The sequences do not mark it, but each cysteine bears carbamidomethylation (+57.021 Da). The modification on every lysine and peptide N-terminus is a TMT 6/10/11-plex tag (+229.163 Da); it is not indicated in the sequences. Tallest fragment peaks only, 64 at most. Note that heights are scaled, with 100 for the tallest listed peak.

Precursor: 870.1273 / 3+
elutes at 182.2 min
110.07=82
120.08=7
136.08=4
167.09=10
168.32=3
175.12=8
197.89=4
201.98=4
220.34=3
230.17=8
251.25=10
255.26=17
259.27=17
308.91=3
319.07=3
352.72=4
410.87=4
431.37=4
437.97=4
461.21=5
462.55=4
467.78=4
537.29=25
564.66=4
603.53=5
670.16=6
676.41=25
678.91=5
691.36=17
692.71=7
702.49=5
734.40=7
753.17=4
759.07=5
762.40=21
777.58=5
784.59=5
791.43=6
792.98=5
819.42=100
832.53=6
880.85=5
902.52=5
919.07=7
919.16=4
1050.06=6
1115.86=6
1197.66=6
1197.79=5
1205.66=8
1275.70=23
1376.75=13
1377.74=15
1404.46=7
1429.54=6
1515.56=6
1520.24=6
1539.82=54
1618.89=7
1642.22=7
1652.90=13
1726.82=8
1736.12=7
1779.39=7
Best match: GSYPGAGHIYTASNVLDIIGFAR (0.99)
Intensity explained: 58%
Bond coverage: 10 of 22
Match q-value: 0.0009
Order not fixed by the main ion series: G1-Y3, P4-G5, A12-D17, I18-A22
Interpreted peaks: {"175.12": "y(1)", "676.41": "y(6)", "1275.70": "y(12)", "1376.75": "y(13)", "1539.82": "y(14)", "1652.90": "y(15)", "537.29": "b(3)", "691.36": "b(5)", "762.40": "b(6)", "819.42": "b(7)", "734.40": "a(6)", "110.07": "imm H", "120.08": "imm F", "136.08": "imm Y", "230.17": "cleaved tag"}

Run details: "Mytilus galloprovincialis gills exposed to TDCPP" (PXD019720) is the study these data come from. Species of origin: Mytilus galloprovincialis. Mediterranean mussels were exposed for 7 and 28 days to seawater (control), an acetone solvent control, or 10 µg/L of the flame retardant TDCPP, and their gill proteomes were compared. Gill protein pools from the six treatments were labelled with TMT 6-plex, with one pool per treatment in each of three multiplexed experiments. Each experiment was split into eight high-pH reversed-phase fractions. Conditions of this sample: run type: fraction series; material: gills; mixed conditions: control, solvent control (acetone) and TDCPP 10 µg/L at 7 and 28 days; extract: high pH reversed-phase peptide fraction; fraction: fraction 7. Digestion enzyme: trypsin. The measurements were made on LTQ Orbitrap Elite.